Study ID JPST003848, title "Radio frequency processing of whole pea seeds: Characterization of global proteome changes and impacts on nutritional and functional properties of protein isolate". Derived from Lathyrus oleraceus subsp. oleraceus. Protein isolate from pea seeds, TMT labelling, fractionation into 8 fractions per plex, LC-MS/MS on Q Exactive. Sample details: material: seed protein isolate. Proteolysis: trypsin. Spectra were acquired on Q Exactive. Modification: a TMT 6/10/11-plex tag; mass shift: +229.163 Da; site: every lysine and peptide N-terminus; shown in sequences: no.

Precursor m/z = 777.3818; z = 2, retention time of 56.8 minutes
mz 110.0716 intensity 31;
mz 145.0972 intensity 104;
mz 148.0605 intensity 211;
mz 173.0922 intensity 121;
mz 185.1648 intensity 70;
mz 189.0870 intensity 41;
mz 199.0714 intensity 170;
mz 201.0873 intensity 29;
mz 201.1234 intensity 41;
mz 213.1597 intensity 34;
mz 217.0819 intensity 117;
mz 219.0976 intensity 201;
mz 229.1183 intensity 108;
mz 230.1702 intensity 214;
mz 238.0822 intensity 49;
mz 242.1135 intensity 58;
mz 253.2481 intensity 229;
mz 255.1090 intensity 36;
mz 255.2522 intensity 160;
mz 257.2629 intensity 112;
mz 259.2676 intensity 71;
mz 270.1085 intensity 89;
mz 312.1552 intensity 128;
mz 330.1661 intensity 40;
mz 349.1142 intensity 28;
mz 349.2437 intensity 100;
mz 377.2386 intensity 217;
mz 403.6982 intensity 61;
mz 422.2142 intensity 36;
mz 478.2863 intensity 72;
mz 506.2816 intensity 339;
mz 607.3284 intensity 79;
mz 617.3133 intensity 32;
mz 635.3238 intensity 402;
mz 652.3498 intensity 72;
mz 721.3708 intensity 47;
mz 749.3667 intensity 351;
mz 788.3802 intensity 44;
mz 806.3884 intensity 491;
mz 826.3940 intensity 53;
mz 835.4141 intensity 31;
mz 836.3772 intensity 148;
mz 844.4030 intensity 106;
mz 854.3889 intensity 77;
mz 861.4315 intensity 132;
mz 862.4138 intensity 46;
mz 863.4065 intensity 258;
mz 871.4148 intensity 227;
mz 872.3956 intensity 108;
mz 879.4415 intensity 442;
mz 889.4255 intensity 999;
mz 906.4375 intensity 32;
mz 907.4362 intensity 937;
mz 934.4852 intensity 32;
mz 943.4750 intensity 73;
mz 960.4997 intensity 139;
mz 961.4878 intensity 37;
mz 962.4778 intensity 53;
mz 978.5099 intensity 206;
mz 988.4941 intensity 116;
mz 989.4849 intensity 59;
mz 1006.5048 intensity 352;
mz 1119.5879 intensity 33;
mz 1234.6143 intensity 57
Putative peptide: FEENGTVIDTAE (secure)
Chemical formula: C64[13C]4H105N14[15N]O26
Calculated monoisotopic mass: 1552.7460 Da
Intensity explained: 73%
Protein match: Poly [ADP-ribose] polymerase (KIW84_074439, A0A9D4VTX5)
Taxon: Pisum sativum
Measured neutral mass: 1552.749 Da
Order taken from the database: none
Fragment annotation: 145.0972: int(TA-28), 148.0605: y1, 173.0922: int(TA), 185.1648: int(VI-28), 189.0870: int(DT-28), 199.0714: int(DT-18), 201.0873: y2-18, 201.1234: int(TV), 213.1597: int(VI), 217.0819: int(DT), 219.0976: y2, 229.1183: int(ID), 230.1702: intact tag, 312.1552: int(IDT-18), 330.1661: int(IDT), 349.2437: a1, 377.2386: b1, 478.2863: a2, 506.2816: b2, 607.3284: a3, 617.3133: b3-18, 635.3238: b3, 721.3708: a4, 749.3667: b4, 788.3802: b5-18, 806.3884: b5, 879.4415: a6, 889.4255: b6-18, 907.4362: b6, 978.5099: a7, 988.4941: b7-18, 989.4849: b7-17, 1006.5048: b7, 1119.5879: b8, 1234.6143: b9